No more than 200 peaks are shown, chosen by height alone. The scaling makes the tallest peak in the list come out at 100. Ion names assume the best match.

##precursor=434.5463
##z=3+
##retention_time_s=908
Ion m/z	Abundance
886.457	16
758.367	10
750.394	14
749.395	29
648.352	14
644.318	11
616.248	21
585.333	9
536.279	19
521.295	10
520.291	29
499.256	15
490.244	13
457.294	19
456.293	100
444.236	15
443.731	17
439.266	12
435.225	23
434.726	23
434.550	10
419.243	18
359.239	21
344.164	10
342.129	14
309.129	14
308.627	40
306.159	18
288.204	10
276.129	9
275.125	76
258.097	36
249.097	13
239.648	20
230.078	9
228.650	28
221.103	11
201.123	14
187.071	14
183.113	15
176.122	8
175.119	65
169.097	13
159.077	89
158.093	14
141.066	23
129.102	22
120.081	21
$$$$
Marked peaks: 175.119 is y1 +R | 306.159 is y2 +M | 419.243 is y3 +L | 520.291 is y4 +T | 648.352 is y5 +Q | 749.395 is y6 +T | 886.457 is y7 +H | 443.731 is y7++ | 187.071 is b2 +DA | 158.093 is y1-NH3 | 159.077 is a2 | 176.122 is y1 13C | 444.236 is y7++ 13C | 521.295 is y4 13C | 750.394 is y6 13C
Peptide: DATQHTQTLMR (prob. 0.99)
Chemical formula: C52H88N18O19S
Mass error: -1.8 ppm
Explained intensity: 35%
Bond coverage: 8 of 10
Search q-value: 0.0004
Source protein: Peroxisomal acyl-coenzyme A oxidase 2 (Acox2, Q9QXD1)
Precursor neutral mass: 1300.617 Da
Further peaks fit a co-eluting peptide: HHPEDVEPALR (3+), giving 275.125 is b2 | 288.204 is y2 | 359.239 is y3 | 456.293 is y4 | 585.333 is y5 | 616.248 is b5

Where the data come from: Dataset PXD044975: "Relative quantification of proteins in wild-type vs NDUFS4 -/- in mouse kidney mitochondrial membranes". Source species: Mus musculus. Conditions of this sample: material: kidney mitochondrial membranes; genotype: wild type; health: healthy; time: age 4-5 weeks. Proteins were digested with trypsin. Fragmentation by HCD; spectra measured on Q Exactive HF.